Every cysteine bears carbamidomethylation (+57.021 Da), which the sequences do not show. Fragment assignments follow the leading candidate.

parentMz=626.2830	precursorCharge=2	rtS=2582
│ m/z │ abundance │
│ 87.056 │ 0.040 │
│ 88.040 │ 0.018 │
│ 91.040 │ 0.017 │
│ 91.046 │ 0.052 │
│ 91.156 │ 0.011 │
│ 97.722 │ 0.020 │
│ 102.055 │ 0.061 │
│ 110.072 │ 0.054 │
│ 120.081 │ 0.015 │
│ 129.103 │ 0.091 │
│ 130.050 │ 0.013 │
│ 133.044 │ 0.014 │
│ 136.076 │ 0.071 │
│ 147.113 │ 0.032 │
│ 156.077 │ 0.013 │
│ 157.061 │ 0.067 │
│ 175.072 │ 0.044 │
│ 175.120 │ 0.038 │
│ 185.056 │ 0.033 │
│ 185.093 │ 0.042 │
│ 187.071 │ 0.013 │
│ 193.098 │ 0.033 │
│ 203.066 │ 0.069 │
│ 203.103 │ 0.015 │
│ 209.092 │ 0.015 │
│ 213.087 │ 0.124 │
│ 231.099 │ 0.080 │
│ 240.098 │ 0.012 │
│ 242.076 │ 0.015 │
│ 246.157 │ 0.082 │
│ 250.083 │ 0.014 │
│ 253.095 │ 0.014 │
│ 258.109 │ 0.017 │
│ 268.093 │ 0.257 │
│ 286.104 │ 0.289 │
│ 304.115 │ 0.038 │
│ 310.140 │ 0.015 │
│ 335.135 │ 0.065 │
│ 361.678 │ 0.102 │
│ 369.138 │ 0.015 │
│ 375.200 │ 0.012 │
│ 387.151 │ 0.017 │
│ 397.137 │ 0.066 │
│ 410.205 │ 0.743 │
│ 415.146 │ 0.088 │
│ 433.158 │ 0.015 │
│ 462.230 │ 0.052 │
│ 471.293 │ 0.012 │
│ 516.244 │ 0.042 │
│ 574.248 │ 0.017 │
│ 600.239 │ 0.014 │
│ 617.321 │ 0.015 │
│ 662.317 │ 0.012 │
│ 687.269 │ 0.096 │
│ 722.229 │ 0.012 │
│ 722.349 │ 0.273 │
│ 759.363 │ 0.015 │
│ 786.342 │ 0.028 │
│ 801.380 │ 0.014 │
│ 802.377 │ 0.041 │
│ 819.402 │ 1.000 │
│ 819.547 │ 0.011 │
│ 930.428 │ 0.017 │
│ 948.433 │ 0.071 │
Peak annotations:
175.120 y1 +R
246.157 y2 +A
375.200 y3 +E
462.230 y4 +S
722.349 y6 +PY
361.678 y6^2+
819.402 y7 +P
410.205 y7^2+
203.066 b2 +DS
304.115 b3 +T
433.158 b4 +E
802.377 y7-NH3
930.428 y8-H2O
516.244 y9-H2O^2+
185.056 b2-H2O
286.104 b3-H2O
415.146 b4-H2O
88.040 a1
175.072 a2
203.103 internal TE-CO
213.087 internal TE-H2O
231.099 internal TE
574.248 internal PPYSE
102.055 Imm-E
136.076 Imm-Y
Peptide candidates: {"DSTEPPYSEAR": "99%"}
PTMs: none; Elemental formula: C52H78N14O22; Calculated mass: 1250.5415 Da; Explained intensity: 71%; Bond coverage: 8 of 10; Neutral mass: 1250.551 Da; Termini: one end was not made by the enzyme; Residues whose order the peaks leave open: D1-S2, P6-Y7

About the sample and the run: Sample: Nematostella vectensis. Experimental condition: material: whole polyps (3 females pooled); strain: North Carolina population; treatment: control (20 °C, normal conditions). Enzyme used for proteolysis: trypsin. For these measurements the instrument was Q Exactive and fragmentation was done by HCD.